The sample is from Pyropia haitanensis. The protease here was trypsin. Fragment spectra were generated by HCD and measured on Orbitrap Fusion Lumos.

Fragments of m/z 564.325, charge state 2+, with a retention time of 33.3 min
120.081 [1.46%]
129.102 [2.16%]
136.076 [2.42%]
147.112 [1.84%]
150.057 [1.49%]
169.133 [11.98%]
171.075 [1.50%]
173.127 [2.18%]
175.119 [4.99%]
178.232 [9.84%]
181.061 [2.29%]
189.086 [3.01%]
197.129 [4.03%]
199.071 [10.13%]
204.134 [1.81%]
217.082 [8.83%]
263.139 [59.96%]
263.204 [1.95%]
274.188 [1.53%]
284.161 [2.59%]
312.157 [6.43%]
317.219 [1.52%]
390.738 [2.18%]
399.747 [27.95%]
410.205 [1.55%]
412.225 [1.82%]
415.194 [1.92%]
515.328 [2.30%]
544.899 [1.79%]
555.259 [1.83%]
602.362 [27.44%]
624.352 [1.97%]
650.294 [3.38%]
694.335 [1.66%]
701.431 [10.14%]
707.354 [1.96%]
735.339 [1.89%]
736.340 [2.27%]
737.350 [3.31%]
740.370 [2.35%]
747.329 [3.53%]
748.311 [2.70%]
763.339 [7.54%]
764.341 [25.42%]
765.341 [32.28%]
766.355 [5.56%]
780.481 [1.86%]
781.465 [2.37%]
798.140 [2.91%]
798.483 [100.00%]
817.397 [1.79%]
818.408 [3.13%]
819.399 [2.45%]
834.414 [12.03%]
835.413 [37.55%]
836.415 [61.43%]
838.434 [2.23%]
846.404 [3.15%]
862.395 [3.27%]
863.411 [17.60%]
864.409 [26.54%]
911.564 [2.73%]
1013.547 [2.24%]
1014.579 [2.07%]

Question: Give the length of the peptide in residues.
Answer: Its length is 10 residues.

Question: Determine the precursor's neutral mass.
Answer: 1126.635 Da, from (m/z − 1.00728) × 2.

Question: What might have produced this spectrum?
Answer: ESIPVSQLVR (near certain, 99%)

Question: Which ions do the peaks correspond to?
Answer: 798.48 y_7 | 399.75 y_7²⁺ | 602.36 y_5 | 701.43 y_6 | 199.07 b_2-H2O | 217.08 b_2 | 312.16 b_3-H2O | 175.12 y_1 | 189.09 a_2 | 911.56 y_8 | 284.16 internal PVS | 515.33 y_4 | 390.74 y_7-H2O²⁺ | 274.19 y_2

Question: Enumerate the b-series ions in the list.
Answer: b2.

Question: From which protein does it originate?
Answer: Uncharacterized protein (I4F81_005482, A0ACC3BYH2, Pyropia yezoensis), residues 103 to 112.

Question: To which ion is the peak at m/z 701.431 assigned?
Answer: That's y_6 at m/z 701.431, in other words the last 6 residues (VSQLVR), charge 1+.

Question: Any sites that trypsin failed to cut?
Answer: Zero.